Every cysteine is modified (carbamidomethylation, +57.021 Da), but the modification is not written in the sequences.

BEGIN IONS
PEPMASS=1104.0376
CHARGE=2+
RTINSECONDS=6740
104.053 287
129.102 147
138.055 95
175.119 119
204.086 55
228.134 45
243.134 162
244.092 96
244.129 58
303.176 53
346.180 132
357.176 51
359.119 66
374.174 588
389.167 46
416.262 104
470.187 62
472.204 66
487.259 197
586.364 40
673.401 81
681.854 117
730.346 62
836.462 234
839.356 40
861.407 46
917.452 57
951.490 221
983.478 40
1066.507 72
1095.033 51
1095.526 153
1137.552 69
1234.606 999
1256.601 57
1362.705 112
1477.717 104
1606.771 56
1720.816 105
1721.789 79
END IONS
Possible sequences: {"[+27.9949]-TLMLNEDKPADDYSAVLQR": "85%", "T[+27.9949]LMLNEDKPADDYSAVLQR": "5%"}
PTMs: formylation on the N-terminus
Molecular formula: C94H151N25O34S
Calculated mass: 2206.0576 Da
Precursor error: +1.4 ppm
Protein: Sarcalumenin (Srl, Q7TQ48)
Location: 40-58
Measured neutral mass: 2206.061 Da
Order not fixed by the main ion series: T1-L2, A15-V16
Assignments, taking the likeliest candidate: 104.053 imm. M; 175.119 y1; 228.134 internal LN; 243.134 b2; 244.092 internal NE; 244.129 internal DK; 303.176 y2; 346.180 a3; 357.176 internal LNE; 359.119 internal NED; 374.174 b3; 416.262 y3; 472.204 internal LNED; 487.259 b4; 586.364 y5; 673.401 y6; 681.854 y12(2+); 730.346 b6; 836.462 y7; 917.452 y16(2+); 951.490 y8; 1066.507 y9; 1095.033 prec-H2O(2+); 1095.526 prec-NH3(2+); 1137.552 y10; 1234.606 y11; 1362.705 y12; 1477.717 y13; 1606.771 y14; 1720.816 y15

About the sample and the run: Sample species: Mus musculus. Cleavage enzyme: trypsin.